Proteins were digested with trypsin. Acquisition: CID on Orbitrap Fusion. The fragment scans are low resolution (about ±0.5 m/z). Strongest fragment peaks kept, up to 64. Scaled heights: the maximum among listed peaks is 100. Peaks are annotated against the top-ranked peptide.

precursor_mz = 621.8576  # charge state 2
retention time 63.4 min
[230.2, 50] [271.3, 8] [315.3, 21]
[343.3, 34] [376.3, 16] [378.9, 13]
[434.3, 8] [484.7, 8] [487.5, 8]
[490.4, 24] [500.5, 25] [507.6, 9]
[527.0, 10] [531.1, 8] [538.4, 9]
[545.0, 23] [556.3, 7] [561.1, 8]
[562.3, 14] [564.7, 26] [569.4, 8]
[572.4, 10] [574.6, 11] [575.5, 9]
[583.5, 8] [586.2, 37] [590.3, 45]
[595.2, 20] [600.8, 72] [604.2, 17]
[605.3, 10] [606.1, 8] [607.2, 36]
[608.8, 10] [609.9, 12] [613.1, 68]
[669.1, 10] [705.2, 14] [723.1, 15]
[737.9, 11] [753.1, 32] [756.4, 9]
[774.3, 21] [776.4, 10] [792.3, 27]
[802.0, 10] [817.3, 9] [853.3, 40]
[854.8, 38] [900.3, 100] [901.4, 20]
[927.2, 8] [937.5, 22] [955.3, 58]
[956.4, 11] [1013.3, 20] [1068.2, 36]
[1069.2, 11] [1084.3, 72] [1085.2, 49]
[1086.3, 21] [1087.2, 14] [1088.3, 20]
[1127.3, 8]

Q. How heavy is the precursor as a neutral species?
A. 1241.701 Da, i.e. (m/z − 1.00728) × 2.

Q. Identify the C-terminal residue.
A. Arginine, i.e. R.

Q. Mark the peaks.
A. 271.3 -> y2-NH3, 343.3 -> b1, 490.4 -> b2, 590.3 -> a3, 613.1 -> precursor-H2O²⁺, 705.2 -> b4, 753.1 -> y6, 774.3 -> b5-H2O, 792.3 -> b5, 900.3 -> y7, 901.4 -> y7+i, 927.2 -> a6, 955.3 -> b6, 956.4 -> b6+i, 1068.2 -> b7, 1069.2 -> b7+i

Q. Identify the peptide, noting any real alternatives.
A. [TMT6plex]-IFQSSYIR - 0.98